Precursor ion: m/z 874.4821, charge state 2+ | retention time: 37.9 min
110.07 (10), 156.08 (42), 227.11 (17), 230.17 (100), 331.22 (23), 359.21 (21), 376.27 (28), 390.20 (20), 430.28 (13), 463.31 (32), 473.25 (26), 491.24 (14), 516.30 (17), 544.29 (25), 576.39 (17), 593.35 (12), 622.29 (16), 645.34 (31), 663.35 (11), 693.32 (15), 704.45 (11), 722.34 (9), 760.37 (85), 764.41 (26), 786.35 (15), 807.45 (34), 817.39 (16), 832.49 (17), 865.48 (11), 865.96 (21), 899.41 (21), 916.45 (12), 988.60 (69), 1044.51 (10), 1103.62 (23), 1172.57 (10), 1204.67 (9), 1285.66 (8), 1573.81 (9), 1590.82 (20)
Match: (tmt)-ENATN(deam)GVQQLSK(tmt) (99%)
Molecular formula: C68[13C]8H128N18[15N]2O26 | Precursor mass error: -1.2 ppm | Intensity explained: 65% | Cleavages seen: 11 of 11 | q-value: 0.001
Peak labels: [(230.17, "whole tag"), (331.22, "a1"), (359.21, "b1"), (376.27, "y1"), (463.31, "y2"), (473.25, "b2"), (516.30, "a3"), (544.29, "b3"), (576.39, "y3"), (645.34, "b4"), (704.45, "y4"), (760.37, "b5"), (817.39, "b6"), (865.48, "parent-H2O^2+"), (865.96, "parent-NH3^2+"), (916.45, "b7"), (988.60, "y7"), (1044.51, "b8"), (1103.62, "y8"), (1172.57, "b9"), (1204.67, "y9"), (1285.66, "b10")]

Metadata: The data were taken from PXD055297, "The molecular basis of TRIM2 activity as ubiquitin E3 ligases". Organisms in this study: Homo sapiens and Mus musculus. Sample details: method: TMT isobaric labelling, high pH reversed-phase fractionation, nanoLC-MS/MS DDA; fraction: fraction 7. Proteolytic enzyme: trypsin. Fragmentation: HCD.